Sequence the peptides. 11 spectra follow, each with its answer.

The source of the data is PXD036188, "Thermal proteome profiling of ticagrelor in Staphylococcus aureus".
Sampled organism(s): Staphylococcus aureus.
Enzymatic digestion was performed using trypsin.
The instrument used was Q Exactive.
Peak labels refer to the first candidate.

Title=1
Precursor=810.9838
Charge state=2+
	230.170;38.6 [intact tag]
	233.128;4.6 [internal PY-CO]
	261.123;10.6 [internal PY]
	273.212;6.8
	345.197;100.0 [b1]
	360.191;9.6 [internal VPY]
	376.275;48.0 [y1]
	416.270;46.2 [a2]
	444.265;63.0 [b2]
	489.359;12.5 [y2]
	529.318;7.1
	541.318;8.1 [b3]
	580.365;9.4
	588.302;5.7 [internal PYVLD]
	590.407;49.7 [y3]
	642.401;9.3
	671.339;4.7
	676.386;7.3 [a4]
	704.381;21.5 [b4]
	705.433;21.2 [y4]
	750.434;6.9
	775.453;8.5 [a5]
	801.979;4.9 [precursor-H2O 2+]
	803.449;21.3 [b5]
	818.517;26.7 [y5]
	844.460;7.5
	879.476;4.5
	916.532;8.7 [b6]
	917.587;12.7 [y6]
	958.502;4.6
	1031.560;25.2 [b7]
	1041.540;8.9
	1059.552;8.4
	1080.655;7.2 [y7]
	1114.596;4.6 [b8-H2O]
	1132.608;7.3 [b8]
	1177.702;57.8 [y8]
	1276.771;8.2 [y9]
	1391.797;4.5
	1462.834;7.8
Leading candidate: [TMT6plex]-DVPYVLDTIK[TMT6plex] (firm, 99%)
Explained intensity: 88%
Bonds covered: 9 of 9
From protein: Uroporphyrinogen decarboxylase (hemE, P67419)
Protein's organism: Staphylococcus aureus
Observed mass: 1619.953 Da
Stretches of unproven order: none

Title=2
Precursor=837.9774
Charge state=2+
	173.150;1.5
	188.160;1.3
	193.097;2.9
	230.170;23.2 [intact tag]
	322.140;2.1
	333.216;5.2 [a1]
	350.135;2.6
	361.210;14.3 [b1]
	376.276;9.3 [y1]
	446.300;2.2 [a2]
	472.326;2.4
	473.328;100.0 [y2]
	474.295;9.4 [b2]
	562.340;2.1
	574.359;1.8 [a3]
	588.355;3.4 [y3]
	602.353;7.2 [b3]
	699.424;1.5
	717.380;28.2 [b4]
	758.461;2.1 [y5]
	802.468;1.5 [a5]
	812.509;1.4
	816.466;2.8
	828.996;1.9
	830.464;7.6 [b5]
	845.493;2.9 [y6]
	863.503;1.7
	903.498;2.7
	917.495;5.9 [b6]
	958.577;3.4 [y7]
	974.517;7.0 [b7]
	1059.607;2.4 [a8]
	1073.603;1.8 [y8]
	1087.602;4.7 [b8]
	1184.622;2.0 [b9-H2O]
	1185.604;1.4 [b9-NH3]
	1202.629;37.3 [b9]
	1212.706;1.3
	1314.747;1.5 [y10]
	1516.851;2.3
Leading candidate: [TMT6plex]-MLQDLSGIDPK[TMT6plex] (firm, 99%)
Explained intensity: 90%
Bonds covered: 10 of 10
Observed mass: 1673.940 Da
Stretches of unproven order: none

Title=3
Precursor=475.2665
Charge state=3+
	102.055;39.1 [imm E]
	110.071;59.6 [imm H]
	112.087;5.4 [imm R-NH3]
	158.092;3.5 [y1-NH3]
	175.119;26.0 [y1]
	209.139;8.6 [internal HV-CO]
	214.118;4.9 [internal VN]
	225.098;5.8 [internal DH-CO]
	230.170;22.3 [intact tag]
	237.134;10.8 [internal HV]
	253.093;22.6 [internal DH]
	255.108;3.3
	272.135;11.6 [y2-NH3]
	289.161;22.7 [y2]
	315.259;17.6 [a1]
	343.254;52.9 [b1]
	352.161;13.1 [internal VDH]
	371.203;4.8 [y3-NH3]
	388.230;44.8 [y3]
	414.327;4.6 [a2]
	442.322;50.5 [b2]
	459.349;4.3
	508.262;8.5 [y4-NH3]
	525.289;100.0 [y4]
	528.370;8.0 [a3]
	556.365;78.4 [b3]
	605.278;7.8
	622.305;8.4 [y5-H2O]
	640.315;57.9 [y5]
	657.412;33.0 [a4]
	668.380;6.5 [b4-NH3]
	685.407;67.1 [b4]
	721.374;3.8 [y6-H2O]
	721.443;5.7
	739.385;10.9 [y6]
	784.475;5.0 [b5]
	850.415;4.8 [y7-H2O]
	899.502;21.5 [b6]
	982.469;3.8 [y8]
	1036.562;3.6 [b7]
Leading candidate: [TMT6plex]-IVNEVDHVNR (firm, 99%)
Explained intensity: 98%
Bonds covered: 9 of 9
From protein: GMP synthase [glutamine-hydrolyzing] (guaA, P64296)
Protein's organism: Staphylococcus aureus
Observed mass: 1422.778 Da
Stretches of unproven order: none

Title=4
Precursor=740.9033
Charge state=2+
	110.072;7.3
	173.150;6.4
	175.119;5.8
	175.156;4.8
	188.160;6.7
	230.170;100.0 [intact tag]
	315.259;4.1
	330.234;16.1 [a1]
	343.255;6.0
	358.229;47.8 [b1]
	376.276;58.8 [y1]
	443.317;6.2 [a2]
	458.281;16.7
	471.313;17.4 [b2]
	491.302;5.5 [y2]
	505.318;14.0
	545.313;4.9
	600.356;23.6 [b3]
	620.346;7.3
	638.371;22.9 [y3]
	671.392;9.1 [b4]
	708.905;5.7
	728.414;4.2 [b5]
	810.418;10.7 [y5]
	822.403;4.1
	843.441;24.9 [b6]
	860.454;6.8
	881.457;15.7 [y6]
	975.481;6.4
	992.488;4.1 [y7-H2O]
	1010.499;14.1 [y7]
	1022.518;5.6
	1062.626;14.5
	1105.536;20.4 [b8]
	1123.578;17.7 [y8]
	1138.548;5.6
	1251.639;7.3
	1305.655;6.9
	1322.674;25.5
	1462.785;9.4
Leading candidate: [TMT6plex]-QIEAGDFDK[TMT6plex] (firm, 99%)
Explained intensity: 70%
Bonds covered: 8 of 8
From protein: 5-methyltetrahydropteroyltriglutamate--homocysteine methyltransferase (metE, P65342)
Protein's organism: Staphylococcus aureus
Observed mass: 1479.792 Da
Stretches of unproven order: none

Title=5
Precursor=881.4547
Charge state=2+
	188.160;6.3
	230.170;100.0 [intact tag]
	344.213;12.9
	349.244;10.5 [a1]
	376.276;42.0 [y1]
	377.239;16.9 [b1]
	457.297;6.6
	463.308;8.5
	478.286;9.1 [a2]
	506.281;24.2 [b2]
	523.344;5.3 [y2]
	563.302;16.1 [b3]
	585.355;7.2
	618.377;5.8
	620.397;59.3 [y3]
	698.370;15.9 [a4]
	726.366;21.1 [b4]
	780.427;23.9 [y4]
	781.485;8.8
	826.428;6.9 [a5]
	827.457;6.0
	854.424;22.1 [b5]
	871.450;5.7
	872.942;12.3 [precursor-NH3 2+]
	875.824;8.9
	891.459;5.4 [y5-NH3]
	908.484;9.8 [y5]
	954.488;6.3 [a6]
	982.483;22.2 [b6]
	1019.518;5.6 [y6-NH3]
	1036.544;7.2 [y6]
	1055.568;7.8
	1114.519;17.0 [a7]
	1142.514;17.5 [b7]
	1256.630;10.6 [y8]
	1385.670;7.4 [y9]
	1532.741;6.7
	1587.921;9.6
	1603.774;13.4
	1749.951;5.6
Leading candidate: [TMT6plex]-FEGYQQC[Carbamidomethyl]PFK[TMT6plex] (firm, 99%)
Explained intensity: 81%
Bonds covered: 9 of 9
From protein: ATP-dependent helicase/deoxyribonuclease subunit B (addB, Q99VC4)
Protein's organism: Staphylococcus aureus
Observed mass: 1760.895 Da
Stretches of unproven order: none

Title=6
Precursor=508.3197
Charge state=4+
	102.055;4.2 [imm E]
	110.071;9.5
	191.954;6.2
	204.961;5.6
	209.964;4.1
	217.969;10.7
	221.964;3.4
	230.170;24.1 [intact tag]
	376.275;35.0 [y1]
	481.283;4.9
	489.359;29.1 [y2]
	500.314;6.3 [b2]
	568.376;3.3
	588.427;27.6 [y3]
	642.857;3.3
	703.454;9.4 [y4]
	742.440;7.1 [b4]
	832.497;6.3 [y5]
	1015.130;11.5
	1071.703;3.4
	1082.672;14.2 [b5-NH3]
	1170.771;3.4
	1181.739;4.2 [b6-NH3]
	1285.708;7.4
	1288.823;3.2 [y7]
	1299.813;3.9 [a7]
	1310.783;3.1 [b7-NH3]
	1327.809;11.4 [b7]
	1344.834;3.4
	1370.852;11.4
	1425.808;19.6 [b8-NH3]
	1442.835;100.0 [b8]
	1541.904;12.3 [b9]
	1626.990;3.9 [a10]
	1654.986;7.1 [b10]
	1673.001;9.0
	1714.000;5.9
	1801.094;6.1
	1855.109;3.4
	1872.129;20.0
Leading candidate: [TMT6plex]-NRIEK[TMT6plex]VEDVLK[TMT6plex] (firm, 99%)
Explained intensity: 71%
Bonds covered: 7 of 10
From protein: Polyribonucleotide nucleotidyltransferase (pnp, Q99UJ8)
Protein's organism: Staphylococcus aureus
Observed mass: 2029.250 Da
Stretches of unproven order: N1-R2, I3-E4, K5-V6

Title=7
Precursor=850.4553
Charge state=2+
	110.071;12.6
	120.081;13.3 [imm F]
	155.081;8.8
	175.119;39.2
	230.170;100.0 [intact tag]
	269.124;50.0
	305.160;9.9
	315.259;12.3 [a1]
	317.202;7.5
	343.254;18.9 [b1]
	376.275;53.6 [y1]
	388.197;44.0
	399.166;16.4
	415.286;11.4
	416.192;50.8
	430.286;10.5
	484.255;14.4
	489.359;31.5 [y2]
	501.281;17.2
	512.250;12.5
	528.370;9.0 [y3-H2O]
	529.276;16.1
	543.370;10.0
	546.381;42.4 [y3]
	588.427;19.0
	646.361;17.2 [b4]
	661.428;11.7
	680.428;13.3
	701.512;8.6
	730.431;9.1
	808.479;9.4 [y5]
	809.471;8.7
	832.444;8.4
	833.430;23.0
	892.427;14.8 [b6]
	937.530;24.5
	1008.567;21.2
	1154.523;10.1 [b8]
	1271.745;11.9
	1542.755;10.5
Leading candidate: [TMT6plex]-LTSDMDFDGLK[TMT6plex] (firm, 98%)
Explained intensity: 40%
Bonds covered: 6 of 10
Observed mass: 1698.896 Da
Stretches of unproven order: T2-D4, M5-D6, F7-D8

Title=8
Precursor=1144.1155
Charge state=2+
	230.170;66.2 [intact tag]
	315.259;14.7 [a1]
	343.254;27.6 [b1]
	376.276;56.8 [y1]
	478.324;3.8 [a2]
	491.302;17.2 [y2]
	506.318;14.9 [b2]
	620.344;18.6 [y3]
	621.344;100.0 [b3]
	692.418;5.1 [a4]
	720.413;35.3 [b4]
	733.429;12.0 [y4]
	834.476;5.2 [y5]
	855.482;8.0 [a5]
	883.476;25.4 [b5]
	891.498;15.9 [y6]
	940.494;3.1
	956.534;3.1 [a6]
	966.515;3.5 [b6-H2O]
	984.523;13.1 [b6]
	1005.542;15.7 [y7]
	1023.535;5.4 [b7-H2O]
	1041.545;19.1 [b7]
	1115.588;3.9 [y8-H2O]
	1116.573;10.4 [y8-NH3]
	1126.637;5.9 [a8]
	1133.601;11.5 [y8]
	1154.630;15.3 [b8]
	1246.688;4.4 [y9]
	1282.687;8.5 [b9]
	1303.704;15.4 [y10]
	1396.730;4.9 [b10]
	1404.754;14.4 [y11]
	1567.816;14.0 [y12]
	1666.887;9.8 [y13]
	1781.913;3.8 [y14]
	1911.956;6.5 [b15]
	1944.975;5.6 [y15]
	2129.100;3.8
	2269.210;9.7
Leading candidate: [TMT6plex]-LYDVYTGIQNGTLEDK[TMT6plex] (firm, 99%)
Explained intensity: 97%
Bonds covered: 15 of 15
From protein: Probable branched-chain-amino-acid aminotransferase (ilvE, P63512)
Protein's organism: Staphylococcus aureus
Observed mass: 2286.216 Da
Stretches of unproven order: none

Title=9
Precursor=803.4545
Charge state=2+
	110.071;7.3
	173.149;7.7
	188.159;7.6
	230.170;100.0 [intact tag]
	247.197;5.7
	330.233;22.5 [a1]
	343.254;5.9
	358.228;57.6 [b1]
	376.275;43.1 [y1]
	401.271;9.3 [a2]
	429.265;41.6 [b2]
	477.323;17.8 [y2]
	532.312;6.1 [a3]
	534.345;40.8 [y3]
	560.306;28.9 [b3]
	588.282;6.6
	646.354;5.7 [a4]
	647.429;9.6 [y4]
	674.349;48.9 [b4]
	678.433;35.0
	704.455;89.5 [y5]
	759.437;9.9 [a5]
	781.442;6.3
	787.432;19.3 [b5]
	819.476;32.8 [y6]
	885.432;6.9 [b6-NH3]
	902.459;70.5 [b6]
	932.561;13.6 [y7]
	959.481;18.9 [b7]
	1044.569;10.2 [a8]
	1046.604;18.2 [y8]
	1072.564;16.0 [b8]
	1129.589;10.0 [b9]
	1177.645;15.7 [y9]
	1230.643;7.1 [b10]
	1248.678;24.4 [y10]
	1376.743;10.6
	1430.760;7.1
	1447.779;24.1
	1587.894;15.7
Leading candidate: [TMT6plex]-QAMNIDGLGTK[TMT6plex] (firm, 99%)
Explained intensity: 85%
Bonds covered: 10 of 10
Observed mass: 1604.894 Da
Stretches of unproven order: none

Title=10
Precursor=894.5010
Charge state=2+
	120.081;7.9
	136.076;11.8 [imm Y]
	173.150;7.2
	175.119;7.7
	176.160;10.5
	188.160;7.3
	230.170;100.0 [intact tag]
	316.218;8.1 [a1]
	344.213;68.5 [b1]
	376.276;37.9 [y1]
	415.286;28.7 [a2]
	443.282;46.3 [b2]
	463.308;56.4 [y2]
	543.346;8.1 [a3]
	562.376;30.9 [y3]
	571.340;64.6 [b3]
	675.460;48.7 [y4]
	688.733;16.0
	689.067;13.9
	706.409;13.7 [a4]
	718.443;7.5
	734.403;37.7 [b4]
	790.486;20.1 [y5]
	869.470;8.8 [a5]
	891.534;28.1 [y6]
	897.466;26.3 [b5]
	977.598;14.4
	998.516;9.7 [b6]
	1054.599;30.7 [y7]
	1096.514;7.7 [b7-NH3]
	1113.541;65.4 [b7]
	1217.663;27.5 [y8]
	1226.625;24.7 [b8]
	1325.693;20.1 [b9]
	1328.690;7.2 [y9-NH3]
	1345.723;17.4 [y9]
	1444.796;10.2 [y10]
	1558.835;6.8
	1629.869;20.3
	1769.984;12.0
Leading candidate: [TMT6plex]-NVQYYTDIVSK[TMT6plex] (firm, 99%)
Explained intensity: 87%
Bonds covered: 10 of 10
Observed mass: 1786.987 Da
Stretches of unproven order: none

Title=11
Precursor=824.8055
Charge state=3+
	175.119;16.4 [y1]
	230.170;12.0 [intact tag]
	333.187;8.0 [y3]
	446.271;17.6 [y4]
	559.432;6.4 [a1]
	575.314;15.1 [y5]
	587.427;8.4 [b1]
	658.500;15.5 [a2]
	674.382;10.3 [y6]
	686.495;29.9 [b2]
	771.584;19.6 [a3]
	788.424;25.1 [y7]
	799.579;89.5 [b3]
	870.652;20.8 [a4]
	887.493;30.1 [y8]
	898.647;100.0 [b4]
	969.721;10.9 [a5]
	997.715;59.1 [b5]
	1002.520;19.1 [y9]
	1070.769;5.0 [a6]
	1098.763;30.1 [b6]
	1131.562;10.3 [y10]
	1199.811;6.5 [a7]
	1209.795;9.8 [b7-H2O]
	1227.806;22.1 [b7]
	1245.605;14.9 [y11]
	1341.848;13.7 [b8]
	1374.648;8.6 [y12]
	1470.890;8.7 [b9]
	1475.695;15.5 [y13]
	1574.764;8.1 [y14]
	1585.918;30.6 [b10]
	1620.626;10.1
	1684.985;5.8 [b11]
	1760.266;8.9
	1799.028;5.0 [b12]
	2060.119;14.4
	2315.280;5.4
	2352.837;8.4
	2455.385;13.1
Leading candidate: [TMT6plex]-K[TMT6plex]VLVVTENEDVNVELSAR (firm, 99%)
Explained intensity: 92%
Bonds covered: 16 of 17
From protein: Large ribosomal subunit protein uL4 (rplD, P61058)
Protein's organism: Staphylococcus aureus
Observed mass: 2471.395 Da
Stretches of unproven order: S16-A17